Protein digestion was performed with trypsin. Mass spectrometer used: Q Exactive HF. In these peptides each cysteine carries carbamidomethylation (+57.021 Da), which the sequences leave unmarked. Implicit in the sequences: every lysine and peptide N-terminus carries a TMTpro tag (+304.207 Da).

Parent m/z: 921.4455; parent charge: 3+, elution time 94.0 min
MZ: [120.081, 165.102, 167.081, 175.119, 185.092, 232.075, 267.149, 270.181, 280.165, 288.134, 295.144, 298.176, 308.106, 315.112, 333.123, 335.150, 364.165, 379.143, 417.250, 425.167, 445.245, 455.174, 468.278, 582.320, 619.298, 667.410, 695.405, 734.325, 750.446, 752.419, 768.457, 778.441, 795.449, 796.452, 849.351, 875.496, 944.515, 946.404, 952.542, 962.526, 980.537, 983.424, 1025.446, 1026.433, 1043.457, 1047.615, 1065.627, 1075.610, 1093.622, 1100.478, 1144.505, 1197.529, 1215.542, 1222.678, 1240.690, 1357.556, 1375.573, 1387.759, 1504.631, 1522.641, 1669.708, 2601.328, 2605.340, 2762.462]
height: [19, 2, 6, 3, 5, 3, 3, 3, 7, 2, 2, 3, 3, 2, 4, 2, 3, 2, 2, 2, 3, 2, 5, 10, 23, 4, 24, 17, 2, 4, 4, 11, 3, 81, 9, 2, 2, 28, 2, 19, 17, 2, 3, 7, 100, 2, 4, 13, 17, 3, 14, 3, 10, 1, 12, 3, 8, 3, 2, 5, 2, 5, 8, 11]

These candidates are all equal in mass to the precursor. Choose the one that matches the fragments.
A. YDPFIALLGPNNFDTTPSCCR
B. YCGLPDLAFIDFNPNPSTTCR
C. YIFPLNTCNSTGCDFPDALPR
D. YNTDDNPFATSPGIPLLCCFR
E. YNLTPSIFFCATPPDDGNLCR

Candidate E: YNLTPSIFFCATPPDDGNLCR.

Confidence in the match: confident, 99%
Ions assigned: y1 at 175.119 | y2 at 335.150 | y5 at 619.298 | y6 at 734.325 | y7 at 849.351 | y8 at 946.404 | y9 at 1043.457 | y10 at 1144.505 | y11 at 1215.542 | y12 at 1375.573 | y13 at 1522.641 | y14 at 1669.708 | b1 at 468.278 | b2 at 582.320 | b3 at 695.405 | b4 at 796.452 | b6 at 980.537 | b7 at 1093.622 | b8 at 1240.690 | b9 at 1387.759 | y9-H2O at 1025.446 | y9-NH3 at 1026.433 | y11-H2O at 1197.529 | y12-H2O at 1357.556 | y13-H2O at 1504.631 | b4-H2O at 778.441 | b5-H2O at 875.496 | b6-H2O at 962.526 | b7-H2O at 1075.610 | b8-H2O at 1222.678 | a3 at 667.410 | a4 at 768.457 | a6 at 952.542 | a7 at 1065.627 | int. PS-H2O at 167.081 | int. PS at 185.092 | int. CA at 232.075 | int. FF-CO at 267.149 | int. PSI-H2O at 280.165 | int. FF at 295.144 | int. PSI at 298.176 | int. FC at 308.106 | int. CAT-H2O at 315.112 | int. CAT at 333.123 | int. FCA at 379.143 | int. PPDD at 425.167 | int. PSIF at 445.245 | int. FFC at 455.174 | imm. F at 120.081